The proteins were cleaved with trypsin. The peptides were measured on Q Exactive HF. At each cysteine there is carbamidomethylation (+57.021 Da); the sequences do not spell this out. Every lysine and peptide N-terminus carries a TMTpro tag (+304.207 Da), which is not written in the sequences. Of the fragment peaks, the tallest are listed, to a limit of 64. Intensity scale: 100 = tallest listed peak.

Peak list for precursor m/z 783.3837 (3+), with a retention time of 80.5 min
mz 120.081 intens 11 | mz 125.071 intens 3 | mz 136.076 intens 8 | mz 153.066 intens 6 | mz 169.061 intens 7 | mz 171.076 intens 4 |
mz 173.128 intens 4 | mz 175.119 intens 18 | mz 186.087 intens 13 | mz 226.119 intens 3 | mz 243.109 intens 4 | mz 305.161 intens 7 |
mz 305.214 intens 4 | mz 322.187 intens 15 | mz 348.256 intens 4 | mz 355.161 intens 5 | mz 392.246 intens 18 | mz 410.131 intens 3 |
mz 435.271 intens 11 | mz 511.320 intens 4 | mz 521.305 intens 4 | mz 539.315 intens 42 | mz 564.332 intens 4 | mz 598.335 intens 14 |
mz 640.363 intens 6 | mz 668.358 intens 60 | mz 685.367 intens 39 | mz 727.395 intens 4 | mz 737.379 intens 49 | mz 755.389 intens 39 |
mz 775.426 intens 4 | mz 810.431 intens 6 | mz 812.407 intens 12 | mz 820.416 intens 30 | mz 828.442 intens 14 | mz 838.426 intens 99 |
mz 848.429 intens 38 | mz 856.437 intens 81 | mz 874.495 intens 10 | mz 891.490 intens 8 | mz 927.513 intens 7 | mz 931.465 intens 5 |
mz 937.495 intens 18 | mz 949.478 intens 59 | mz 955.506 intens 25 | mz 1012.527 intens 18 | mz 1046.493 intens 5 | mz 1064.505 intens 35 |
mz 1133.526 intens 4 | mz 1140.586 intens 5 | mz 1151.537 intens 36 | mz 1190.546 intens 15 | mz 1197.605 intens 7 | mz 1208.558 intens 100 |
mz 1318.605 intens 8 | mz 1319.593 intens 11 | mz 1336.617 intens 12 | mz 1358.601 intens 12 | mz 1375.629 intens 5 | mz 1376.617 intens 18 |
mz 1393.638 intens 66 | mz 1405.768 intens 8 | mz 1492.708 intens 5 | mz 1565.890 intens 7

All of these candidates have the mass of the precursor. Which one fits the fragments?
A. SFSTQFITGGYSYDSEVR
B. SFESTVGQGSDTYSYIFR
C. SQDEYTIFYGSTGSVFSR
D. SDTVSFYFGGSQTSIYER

The answer is SFESTVGQGSDTYSYIFR, option B.

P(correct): 0.99
Assignments:
120.081: immonium F
136.076: immonium Y
175.119: y1
186.087: GQ internal
243.109: GQG internal
305.161: y2-NH3
305.214: cleaved tag
322.187: y2
392.246: b1
435.271: y3
511.320: a2
521.305: b2-H2O
539.315: b2
598.335: y4
640.363: a3
668.358: b3
685.367: y5
727.395: a4
737.379: b4-H2O
755.389: b4
828.442: a5
838.426: b5-H2O
848.429: y6
856.437: b5
927.513: a6
931.465: y7-H2O
937.495: b6-H2O
949.478: y7
955.506: b6
1012.527: b7
1046.493: y8-H2O
1064.505: y8
1133.526: y9-H2O
1140.586: b8
1151.537: y9
1190.546: y10-H2O
1197.605: b9
1208.558: y10
1318.605: y11-H2O
1319.593: y11-NH3
1336.617: y11
1375.629: y12-H2O
1376.617: y12-NH3
1393.638: y12
1492.708: y13